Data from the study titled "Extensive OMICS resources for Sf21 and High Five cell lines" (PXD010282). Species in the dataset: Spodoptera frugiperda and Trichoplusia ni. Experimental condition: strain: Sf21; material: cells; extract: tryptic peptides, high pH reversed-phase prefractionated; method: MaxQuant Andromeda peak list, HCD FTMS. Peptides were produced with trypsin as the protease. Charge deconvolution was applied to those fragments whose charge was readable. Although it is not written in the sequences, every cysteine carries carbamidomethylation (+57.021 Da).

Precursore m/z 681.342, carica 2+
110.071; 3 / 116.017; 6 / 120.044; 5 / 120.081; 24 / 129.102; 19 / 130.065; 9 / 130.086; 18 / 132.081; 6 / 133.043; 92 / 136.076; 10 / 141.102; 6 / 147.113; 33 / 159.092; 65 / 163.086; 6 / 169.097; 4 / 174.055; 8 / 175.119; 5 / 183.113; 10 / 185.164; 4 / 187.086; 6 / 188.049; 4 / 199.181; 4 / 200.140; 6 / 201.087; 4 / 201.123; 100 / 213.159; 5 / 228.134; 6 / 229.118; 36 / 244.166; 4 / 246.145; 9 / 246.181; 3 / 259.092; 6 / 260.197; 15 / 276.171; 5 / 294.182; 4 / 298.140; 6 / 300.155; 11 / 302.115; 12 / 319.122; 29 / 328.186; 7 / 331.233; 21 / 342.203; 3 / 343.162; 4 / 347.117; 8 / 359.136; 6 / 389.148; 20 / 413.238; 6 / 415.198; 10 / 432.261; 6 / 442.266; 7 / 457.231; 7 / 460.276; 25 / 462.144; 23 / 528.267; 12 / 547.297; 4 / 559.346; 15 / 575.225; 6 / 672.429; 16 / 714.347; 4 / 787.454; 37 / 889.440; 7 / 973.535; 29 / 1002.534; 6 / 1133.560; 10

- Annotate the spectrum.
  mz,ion
147.113,y1
260.197,y2
331.233,y3
460.276,y4
559.346,y5
672.429,y6
787.454,y7
973.535,y8
1133.560,y9
229.118,b2
389.148,b3
575.225,b4
129.102,y1-H2O
130.086,y1-NH3
442.266,y4-H2O
201.123,a2
185.164,int LV-CO
201.087,int EA
213.159,int LV
300.155,int VEA
302.115,int WD
319.122,int CW-CO
328.186,int DLV
342.203,int LVE
347.117,int CW
413.238,int LVEA
415.198,int WDL
457.231,int DLVE
462.144,int CWD
133.043,C(cam) immonium
159.092,W immonium

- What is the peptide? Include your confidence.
  DLCWDLVEALK, 0.99